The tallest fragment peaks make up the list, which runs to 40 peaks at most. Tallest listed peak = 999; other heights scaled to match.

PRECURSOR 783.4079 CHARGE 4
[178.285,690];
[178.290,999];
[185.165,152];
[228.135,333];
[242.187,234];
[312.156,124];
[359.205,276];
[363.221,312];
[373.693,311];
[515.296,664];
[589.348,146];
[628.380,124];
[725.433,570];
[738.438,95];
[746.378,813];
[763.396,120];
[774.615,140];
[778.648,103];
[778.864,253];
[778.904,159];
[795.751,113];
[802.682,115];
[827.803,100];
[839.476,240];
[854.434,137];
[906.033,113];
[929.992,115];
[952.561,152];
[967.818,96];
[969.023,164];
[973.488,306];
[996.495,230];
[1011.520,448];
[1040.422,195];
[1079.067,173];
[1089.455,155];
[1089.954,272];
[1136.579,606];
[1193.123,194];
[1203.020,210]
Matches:
1) VLSNGHGSMLIYSLLHLTGYDLPMEELK (90%)
Explained intensity: 37% | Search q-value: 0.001 | Protein's organism: Escherichia coli | Peptide ends: one end was not made by the enzyme | Stretches of unproven order: V1-L2, S3-L10, S13-T18, G19-Y20, P23-K28
Peak labels: 746.378 = y6, 1136.579 = b21^2, 1011.520 = y17^2, 373.693 = y6^2, 973.488 = y26^3, 242.187 = y2-H2O, 996.495 = b10, 1193.123 = b22^2, 1079.067 = b20^2, 969.023 = b18^2, 778.904 = prec-H2O^4, 185.165 = a2, 929.992 = y16^2, 795.751 = b22^3

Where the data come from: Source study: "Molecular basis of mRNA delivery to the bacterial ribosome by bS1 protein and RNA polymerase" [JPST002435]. The sample was taken from Escherichia coli. Experimental condition: fraction: peptide SEC fraction 6. Digest: trypsin. Instrument and fragmentation method: Orbitrap Fusion Lumos, HCD.